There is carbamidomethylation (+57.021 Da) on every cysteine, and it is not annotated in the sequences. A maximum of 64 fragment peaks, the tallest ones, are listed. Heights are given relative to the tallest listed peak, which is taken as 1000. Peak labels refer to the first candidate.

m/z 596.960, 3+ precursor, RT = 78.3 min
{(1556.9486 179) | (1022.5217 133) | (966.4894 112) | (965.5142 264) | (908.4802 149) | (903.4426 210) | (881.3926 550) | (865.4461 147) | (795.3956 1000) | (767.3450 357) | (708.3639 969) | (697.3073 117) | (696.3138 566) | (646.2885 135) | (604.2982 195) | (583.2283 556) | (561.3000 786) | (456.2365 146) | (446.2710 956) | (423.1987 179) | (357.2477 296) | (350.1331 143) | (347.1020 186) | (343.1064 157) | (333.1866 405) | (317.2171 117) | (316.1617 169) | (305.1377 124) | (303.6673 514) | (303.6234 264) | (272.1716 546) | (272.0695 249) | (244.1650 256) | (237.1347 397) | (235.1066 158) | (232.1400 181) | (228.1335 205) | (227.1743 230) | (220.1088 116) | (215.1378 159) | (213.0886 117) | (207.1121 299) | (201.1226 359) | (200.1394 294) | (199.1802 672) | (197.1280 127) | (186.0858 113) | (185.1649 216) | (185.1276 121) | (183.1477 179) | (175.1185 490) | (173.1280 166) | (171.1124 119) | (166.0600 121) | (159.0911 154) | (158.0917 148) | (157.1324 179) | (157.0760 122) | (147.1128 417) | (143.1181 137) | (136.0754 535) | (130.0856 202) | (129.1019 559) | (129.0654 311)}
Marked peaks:
795.40,y7
708.36,y6
446.27,y4
561.30,y5
696.31,b6
583.23,b5
881.39,b8
175.12,y1
333.19,y3
237.13,b2
201.12,int LS
767.35,b7
207.11,int SF-CO
200.14,int NL-CO
228.13,int NL
347.10,int GEC
232.14,y2
157.13,int IA-CO
423.20,b4
316.16,y3-NH3
173.13,int LS-CO
215.14,int IT
235.11,int SF
908.48,y8
158.09,y1-NH3
350.13,int SFD
1022.52,y9
197.13,int IT-H2O
185.13,int IA
186.09,int AN
Best hit: VHGECIANLSFDITGR (secure, 99%)
PTMs: only the fixed ones
Elemental formula: C76H121N23O25S
Calculated monoisotopic mass: 1787.8625 Da
Bond coverage: 13 of 15
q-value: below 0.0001
Protein: Transducin beta-like protein 2 (TBL2, Q9Y4P3)
Position in protein: 371-386
Observed mass: 1787.858 Da

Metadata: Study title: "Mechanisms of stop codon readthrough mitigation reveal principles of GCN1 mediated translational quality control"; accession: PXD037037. The study covers Caenorhabditis elegans and Homo sapiens. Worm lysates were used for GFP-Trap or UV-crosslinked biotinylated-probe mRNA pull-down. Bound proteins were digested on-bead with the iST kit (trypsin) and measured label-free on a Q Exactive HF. Enzyme: trypsin. Peptides were fragmented with HCD and the spectra were recorded on Q Exactive HF.